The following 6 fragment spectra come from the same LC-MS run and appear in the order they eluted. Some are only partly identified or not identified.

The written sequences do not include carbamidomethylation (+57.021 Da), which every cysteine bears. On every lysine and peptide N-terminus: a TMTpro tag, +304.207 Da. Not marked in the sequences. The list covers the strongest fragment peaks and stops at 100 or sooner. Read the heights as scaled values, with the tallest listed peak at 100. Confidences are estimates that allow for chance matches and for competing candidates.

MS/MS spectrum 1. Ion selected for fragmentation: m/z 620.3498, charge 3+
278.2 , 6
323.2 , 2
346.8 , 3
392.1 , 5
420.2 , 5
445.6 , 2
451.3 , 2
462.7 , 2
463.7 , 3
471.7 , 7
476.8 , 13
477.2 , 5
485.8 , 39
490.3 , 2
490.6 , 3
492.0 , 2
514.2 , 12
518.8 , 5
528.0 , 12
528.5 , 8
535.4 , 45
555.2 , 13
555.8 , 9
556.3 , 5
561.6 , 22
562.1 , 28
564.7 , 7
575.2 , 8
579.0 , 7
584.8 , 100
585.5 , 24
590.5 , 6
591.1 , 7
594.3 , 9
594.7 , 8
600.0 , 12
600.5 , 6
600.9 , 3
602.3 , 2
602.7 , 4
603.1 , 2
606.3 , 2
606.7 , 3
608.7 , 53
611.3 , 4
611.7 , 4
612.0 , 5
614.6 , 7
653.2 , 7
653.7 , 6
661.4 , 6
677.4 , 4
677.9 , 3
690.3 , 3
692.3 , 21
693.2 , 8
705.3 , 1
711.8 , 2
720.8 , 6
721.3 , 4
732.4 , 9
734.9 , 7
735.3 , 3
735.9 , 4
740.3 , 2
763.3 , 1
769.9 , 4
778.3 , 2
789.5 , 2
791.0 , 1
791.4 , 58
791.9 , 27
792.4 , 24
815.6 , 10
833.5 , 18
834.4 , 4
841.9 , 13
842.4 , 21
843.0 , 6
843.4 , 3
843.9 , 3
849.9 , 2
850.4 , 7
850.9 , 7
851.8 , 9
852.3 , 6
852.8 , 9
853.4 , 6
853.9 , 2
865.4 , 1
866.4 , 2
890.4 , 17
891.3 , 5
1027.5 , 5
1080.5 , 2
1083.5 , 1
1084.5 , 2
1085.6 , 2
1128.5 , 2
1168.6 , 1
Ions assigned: -
Match: unknown
Measured neutral mass: 1858.028 Da

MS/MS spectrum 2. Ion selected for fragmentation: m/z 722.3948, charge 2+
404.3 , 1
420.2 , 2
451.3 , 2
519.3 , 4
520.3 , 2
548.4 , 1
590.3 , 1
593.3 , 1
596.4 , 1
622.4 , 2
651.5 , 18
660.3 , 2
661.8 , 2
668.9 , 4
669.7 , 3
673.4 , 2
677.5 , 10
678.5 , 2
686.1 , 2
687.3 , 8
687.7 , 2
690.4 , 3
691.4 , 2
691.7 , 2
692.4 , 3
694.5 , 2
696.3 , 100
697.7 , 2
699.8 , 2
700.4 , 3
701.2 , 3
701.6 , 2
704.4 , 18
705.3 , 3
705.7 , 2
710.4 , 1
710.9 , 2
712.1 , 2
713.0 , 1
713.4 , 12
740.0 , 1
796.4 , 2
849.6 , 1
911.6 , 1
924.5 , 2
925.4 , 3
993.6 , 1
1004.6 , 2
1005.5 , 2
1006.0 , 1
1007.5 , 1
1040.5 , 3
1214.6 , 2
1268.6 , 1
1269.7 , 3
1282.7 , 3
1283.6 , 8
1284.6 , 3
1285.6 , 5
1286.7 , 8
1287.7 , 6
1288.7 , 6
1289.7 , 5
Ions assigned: -
Match: unassigned
Measured neutral mass: 1442.775 Da

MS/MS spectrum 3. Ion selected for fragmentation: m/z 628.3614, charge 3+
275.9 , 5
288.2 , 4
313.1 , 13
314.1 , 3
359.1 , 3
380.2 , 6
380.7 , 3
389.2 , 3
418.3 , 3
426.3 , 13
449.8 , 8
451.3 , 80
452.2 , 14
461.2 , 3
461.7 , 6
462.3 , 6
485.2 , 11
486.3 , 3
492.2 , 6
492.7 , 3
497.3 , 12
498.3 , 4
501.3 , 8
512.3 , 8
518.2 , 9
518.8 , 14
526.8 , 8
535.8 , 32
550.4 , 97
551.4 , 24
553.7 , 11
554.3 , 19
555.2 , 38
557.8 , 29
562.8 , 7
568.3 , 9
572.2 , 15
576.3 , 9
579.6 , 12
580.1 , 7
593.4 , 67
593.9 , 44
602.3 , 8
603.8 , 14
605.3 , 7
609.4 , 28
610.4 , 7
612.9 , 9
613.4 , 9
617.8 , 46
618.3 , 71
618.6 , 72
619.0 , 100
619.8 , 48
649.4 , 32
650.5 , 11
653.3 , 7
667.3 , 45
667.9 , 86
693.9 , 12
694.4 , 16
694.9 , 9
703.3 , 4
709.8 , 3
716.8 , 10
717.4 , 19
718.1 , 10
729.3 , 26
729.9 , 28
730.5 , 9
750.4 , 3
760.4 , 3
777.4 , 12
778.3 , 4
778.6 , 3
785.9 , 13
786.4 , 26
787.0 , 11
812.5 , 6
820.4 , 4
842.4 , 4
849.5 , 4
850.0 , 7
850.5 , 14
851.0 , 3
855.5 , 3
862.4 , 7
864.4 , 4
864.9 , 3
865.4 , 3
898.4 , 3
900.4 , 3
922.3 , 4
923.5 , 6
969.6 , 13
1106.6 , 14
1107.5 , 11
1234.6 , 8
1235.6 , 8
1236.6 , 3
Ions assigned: -
Match: no peptide assigned
Measured neutral mass: 1882.062 Da

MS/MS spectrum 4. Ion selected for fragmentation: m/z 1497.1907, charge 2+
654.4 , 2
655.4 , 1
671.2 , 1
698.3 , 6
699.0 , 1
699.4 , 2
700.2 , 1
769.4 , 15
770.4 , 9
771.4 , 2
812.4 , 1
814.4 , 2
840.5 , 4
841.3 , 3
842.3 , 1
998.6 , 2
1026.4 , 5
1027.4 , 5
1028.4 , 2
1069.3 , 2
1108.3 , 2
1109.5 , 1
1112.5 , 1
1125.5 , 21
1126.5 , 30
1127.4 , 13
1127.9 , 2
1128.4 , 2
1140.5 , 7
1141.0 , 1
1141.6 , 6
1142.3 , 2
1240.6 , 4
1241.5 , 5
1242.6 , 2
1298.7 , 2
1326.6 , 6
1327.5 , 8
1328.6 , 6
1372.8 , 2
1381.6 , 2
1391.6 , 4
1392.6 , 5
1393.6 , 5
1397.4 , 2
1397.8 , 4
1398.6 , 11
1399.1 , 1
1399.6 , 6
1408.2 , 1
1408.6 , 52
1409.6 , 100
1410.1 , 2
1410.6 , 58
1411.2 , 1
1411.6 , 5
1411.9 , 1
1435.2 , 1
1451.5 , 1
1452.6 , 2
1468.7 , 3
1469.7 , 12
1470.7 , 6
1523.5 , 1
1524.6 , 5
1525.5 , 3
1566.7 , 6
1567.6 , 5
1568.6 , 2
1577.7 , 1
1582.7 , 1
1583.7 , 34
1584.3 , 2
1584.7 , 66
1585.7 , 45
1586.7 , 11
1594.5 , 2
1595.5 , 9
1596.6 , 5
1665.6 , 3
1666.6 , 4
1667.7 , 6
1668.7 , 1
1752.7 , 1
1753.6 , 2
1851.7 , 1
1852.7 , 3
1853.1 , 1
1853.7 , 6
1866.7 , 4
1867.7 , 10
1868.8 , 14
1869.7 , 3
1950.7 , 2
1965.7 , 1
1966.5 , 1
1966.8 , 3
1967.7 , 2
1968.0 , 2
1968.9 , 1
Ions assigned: -
Match: no peptide assigned
Measured neutral mass: 2992.367 Da

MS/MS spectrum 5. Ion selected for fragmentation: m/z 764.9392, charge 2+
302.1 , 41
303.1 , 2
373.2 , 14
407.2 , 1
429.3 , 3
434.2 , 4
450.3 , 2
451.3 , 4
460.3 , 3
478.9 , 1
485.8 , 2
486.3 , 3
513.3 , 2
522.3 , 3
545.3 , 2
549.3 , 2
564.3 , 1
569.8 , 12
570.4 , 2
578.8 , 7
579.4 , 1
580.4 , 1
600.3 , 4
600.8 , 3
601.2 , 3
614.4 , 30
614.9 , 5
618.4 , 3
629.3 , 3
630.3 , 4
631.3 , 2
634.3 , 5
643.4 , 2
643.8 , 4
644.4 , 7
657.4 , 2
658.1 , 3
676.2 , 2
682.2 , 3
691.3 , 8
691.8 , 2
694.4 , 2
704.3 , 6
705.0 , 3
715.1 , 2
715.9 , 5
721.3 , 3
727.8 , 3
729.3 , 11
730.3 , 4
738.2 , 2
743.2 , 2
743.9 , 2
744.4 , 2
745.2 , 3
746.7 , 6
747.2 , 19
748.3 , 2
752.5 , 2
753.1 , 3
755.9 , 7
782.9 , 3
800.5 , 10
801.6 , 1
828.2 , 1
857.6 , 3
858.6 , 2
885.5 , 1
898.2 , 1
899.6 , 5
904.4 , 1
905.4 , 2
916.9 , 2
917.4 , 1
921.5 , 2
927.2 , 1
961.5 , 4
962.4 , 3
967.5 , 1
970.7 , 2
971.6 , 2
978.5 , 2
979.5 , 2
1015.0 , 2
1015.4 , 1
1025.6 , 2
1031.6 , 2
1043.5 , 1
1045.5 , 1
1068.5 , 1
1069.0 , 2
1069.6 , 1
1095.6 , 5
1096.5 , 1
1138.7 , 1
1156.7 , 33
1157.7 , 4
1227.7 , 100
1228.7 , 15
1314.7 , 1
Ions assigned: -
Match: no confident match
Measured neutral mass: 1527.864 Da

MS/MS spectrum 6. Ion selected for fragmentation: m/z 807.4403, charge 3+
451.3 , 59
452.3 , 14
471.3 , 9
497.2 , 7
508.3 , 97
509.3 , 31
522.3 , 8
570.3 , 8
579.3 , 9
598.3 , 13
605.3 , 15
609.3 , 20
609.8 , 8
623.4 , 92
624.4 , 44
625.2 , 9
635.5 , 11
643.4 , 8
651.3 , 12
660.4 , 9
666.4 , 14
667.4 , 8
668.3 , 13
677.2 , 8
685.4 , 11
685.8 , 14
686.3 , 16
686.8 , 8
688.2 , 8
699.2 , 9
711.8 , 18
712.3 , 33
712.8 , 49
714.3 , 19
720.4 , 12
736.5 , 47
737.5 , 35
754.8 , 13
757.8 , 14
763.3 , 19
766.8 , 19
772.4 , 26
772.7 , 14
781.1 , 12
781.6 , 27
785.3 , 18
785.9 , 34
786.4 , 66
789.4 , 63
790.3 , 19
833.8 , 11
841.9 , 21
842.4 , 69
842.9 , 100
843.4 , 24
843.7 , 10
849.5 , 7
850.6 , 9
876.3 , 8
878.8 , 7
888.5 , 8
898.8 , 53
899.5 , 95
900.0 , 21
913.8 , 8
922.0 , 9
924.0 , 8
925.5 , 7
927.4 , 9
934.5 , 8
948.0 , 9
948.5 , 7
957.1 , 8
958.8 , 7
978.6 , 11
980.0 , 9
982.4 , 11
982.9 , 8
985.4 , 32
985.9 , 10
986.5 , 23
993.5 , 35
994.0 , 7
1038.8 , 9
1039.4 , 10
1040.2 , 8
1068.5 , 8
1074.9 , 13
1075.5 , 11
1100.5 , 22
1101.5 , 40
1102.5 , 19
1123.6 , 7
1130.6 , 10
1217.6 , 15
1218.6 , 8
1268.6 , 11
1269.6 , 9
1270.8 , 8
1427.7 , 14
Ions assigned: -
Match: unknown
Measured neutral mass: 2419.299 Da

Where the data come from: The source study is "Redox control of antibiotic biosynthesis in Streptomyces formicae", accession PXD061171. This sample is of Streptomyces formicae origin. The sample: material: whole-cell biomass; medium: SFM agar; time: 5 days growth. For digestion, trypsin was used. MS instrument: Orbitrap Eclipse | fragmentation: CID. MS2 resolution: low (0.5 m/z tolerance).